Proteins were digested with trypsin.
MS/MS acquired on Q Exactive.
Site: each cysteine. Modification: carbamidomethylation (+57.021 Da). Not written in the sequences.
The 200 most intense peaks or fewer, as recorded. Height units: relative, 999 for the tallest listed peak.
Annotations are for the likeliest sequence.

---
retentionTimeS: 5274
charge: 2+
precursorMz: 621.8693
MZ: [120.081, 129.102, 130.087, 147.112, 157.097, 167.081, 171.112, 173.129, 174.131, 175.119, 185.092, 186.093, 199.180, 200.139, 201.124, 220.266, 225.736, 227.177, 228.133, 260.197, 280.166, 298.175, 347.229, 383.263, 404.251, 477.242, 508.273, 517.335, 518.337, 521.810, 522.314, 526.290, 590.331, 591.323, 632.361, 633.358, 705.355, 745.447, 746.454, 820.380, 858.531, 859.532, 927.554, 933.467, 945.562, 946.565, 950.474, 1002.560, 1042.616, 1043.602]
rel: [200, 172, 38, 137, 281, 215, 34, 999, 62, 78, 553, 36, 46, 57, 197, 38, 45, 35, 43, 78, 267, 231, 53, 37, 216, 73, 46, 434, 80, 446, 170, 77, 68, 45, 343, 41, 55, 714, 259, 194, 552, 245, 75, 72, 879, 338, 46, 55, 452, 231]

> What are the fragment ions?
129.102 = y1-H2O, 130.087 = y1-NH3, 147.112 = y1, 157.097 = internal PS-CO, 167.081 = internal PS-H2O, 171.112 = internal LG, 173.129 = a2, 174.131 = a2+i, 185.092 = internal PS, 186.093 = internal PS+i, 199.180 = internal II-CO, 201.124 = b2, 227.177 = internal II, 260.197 = y2, 280.166 = b3-H2O, 298.175 = b3, 347.229 = y3, 404.251 = y4, 517.335 = y5, 518.337 = y5+i, 521.810 = y10^2, 522.314 = y10^2+i, 526.290 = internal PSIID, 632.361 = y6, 745.447 = y7, 746.454 = y7+i, 858.531 = y8, 859.532 = y8+i, 927.554 = y9-H2O, 945.562 = y9, 946.565 = y9+i, 1042.616 = y10

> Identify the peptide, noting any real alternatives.
SIPSIIDLGSLK 0.99
Looks chimeric with: NKLEFTVVLDDITSNR (3+, m/z 622.00): 175.119 = y1, 477.242 = y4, 590.331 = y5, 705.355 = y6, 820.380 = y7, 933.467 = y8